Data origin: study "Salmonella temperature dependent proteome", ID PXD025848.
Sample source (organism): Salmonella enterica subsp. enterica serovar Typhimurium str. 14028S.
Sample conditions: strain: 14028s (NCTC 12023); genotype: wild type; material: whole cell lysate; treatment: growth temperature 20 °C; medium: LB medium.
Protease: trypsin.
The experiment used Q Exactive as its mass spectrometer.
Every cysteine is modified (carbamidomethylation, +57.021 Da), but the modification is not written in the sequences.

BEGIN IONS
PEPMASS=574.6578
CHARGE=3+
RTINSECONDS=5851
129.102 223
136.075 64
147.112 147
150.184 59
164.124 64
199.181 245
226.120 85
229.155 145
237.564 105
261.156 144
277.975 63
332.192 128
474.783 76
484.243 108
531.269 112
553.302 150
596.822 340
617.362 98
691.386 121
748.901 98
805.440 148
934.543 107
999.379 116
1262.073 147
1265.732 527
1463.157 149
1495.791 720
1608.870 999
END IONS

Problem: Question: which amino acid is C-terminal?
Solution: K (lysine).

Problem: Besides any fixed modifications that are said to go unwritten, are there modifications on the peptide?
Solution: No, nothing to report.

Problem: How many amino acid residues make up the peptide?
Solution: 15 amino acid residues.

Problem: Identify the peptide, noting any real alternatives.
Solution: ILDDLRHLESVVANK
Confidence: 99%

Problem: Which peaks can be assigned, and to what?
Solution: 129.102 y_1-H2O, 147.112 y_1, 199.181 a_2, 261.156 y_2, 332.192 y_3, 553.302 b_9++, 596.822 b_10++, 617.362 y_6, 1265.732 y_11, 1495.791 y_13, 1608.870 y_14

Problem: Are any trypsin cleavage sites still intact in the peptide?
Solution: Missed sites: 1, after R6.